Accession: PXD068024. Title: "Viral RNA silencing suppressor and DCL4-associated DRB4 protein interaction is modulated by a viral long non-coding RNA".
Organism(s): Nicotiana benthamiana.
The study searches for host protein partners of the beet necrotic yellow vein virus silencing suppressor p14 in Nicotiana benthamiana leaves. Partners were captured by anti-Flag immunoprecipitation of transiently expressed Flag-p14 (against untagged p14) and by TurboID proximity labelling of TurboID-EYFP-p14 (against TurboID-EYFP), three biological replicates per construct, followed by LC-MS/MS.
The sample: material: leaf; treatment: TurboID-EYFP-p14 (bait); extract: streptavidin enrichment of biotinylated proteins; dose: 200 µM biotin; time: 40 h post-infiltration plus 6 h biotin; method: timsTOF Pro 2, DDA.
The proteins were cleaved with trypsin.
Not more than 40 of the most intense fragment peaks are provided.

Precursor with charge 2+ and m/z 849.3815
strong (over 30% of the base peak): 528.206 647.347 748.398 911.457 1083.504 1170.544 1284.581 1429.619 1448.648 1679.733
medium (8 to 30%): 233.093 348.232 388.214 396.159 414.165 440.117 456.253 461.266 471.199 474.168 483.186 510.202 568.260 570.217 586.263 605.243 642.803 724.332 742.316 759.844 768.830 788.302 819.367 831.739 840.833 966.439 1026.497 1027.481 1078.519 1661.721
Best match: YSYNSGDYTWNSIK (prob. 99%)
PTMs: none; Intensity explained: 56%; Cleavages seen: 9 of 13; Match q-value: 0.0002; Neutral mass: 1696.748 Da; Stretches of unproven order: Y1-S2, N11-K14
Identified fragments:
y_4+ 461.266
y_5+ +W 647.347
y_6+ +T 748.398
y_7+ +Y 911.457
y_8+ +D 1026.497
y_9+ +G 1083.504
y_10+ +S 1170.544
y_11+ +N 1284.581
y_11++ 642.803
y_12++ +Y 724.332
b_3+ +YSY 414.165
b_4+ +N 528.206
y_12-H2O+ 1429.619
b_2-H2O+ 233.093
b_3-H2O+ 396.159
b_4-H2O+ 510.202